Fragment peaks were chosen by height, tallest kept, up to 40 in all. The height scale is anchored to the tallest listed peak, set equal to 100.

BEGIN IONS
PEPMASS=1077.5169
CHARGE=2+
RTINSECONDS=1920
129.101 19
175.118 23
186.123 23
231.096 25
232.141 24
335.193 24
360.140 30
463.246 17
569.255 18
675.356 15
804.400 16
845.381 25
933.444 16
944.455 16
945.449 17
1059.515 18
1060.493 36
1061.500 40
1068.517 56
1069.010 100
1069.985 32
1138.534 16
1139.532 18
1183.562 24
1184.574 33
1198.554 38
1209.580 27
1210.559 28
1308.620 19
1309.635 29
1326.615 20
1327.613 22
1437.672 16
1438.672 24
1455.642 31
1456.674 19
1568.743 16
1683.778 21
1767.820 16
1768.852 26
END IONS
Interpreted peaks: 175.118: y1, 232.141: y2, 569.255: b5-NH3, 675.356: y6, 804.400: y7, 933.444: y8, 1061.500: y9, 1068.517: prec-H2O++, 1069.010: prec-NH3++, 1198.554: y10, 1308.620: y11-H2O, 1326.615: y11, 1327.613: y11 M+1, 1455.642: y12, 1568.743: y13, 1683.778: y14
Best candidate: QTLQDIEQHQEEAC[Carbamidomethyl]VIGR (confident)
Molecular formula: C88H144N28O33S; Theoretical neutral mass: 2153.0171 Da; Intensity explained: 46%; Bonds covered: 11 of 17; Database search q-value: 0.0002; Organism: Bos taurus

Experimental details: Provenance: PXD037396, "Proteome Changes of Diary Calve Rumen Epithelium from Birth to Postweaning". The sample was taken from Bos taurus. Recorded for this sample: strain: Holstein; material: rumen epithelium. The digest was prepared with trypsin. Instrument: Q Exactive HF (fragmentation by HCD).